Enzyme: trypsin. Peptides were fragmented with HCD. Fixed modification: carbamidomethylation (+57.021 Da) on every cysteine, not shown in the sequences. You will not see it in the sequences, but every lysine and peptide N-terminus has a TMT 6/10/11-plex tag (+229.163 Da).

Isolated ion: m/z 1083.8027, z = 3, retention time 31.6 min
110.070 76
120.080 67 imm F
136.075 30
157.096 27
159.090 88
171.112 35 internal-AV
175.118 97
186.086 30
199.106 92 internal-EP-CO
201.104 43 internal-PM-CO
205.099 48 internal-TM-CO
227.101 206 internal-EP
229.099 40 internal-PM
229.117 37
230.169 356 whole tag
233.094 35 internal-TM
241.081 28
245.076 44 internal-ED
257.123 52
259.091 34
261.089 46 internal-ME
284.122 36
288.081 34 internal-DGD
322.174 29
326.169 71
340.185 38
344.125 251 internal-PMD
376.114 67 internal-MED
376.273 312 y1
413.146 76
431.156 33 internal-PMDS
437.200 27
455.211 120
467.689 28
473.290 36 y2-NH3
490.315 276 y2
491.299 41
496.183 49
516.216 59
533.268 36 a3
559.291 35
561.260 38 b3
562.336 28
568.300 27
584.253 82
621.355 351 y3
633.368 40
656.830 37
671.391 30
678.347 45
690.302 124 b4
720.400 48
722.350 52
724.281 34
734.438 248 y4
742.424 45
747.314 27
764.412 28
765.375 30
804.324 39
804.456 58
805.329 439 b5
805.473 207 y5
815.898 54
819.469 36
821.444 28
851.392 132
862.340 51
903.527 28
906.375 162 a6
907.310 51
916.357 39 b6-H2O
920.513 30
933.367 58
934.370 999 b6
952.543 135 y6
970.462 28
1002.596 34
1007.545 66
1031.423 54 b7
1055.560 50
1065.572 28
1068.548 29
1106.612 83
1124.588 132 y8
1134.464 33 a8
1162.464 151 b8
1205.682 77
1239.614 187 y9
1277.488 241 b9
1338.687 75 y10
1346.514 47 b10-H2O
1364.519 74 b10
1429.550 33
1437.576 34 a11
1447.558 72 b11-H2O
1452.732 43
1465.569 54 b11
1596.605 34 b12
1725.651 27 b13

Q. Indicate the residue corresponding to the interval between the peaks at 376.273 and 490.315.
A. Delta = 114.042; match: asparagine (N) (residue mass 114.043).

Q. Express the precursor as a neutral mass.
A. By the relation M = (m/z − 1.00728) × 3, M is 3248.386 Da.

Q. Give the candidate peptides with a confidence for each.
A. GNCEDEPMDSTMEDAVDGDFALMNK - 0.99

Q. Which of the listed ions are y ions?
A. y1, y2, y3, y4, y5, y6, y8, y9 and y10.